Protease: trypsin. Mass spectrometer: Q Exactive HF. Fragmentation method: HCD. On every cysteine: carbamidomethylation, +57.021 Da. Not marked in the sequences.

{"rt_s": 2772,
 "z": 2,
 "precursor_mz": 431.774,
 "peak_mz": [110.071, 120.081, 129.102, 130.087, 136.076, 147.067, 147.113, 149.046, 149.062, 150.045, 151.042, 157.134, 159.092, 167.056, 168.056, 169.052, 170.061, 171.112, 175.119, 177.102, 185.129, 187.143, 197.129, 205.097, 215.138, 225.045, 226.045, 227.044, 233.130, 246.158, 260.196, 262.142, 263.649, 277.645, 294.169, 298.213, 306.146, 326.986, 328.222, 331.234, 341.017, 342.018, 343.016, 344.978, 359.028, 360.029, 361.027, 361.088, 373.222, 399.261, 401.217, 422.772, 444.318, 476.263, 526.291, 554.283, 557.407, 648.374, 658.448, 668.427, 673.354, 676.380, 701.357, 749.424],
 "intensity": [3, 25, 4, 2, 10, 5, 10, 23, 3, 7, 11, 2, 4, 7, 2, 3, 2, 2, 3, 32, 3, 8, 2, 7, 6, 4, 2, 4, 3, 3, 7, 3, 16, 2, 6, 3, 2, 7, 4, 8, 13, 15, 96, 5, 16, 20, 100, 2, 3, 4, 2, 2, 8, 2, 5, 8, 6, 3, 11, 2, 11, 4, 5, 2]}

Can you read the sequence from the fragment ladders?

The 2+ precursor at m/z 431.774 corresponds to a neutral mass of 861.533 Da.

y ions read from the C-terminal end; the starting point is water plus a proton (19.018):
y1 147.113: +128.095 = K
y2 260.196: +113.083 = L/I
y3 331.234: +71.038 = A
y4 444.318: +113.084 = L/I
y5 557.407: +113.089 = L/I
y6 658.448: +101.041 = T
Interval from the last y ion to the full peptide (MH+): 204.09 = a mass that would fit F + G

Start at 1.007 (a proton) and follow the b series from the N-terminus:
b2 205.097: +204.090 = a mass that would fit F + G
b3 306.146: +101.049 = T

Together the steps give <204.090>TLLALK, with each open stretch written as its mass. Any L could be I.

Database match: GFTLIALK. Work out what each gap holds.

204.090 = GF (calculated 204.090)
Peptide mass: 861.532 Da (calculated).

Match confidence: 0.99
Fragment ions: 147.113 is y1, 260.196 is y2, 331.234 is y3, 444.318 is y4, 557.407 is y5, 658.448 is y6, 205.097 is b2, 306.146 is b3, 129.102 is y1-H2O, 130.087 is y1-NH3, 401.217 is b4-H2O, 177.102 is a2, 422.772 is precursor-H2O^2, 298.213 is int. LIA, 328.222 is int. TLI, 399.261 is int. TLIA, 120.081 is Imm-F